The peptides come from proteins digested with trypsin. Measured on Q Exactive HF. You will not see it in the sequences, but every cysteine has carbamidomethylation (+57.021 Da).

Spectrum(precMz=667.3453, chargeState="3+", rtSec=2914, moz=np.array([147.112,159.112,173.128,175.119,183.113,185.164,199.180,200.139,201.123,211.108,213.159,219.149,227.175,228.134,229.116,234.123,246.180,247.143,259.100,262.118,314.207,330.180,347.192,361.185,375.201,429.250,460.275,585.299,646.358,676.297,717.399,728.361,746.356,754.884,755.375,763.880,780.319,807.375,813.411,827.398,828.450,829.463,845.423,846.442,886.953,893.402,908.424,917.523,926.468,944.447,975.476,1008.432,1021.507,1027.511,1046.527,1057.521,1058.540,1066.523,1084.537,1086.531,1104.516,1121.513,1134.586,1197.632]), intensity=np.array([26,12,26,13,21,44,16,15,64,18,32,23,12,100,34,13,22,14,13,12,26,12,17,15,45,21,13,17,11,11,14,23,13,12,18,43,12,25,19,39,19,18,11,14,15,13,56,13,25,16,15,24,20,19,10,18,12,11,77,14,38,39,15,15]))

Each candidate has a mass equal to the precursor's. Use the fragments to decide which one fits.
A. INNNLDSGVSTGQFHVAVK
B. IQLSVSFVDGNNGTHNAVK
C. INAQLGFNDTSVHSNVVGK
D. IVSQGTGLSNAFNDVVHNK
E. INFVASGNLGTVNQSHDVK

E

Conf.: 0.99
Explained peaks:
y1: 147.11
a2: 200.14
b2-17: 211.11
b2: 228.13
y2: 246.18
internal-NFV: 361.19
b3: 375.20
y5: 585.30
y14^2+: 728.36
y15-17^2+: 755.38
y15^2+: 763.88
y16^2+: 813.41
y7: 827.40
y17^2+: 886.95
y8: 926.47
y9: 1027.51
b11-17: 1057.52
y10-18: 1066.52
y10: 1084.54
y11: 1197.63
Likely co-fragmented peptide: TVLITGCTSGIGR (2+, m/z 667.86): y1 175.12, b2 201.12, b3 314.21, y8 807.38, b8 846.44, y9 908.42, y10 1021.51, y11 1134.59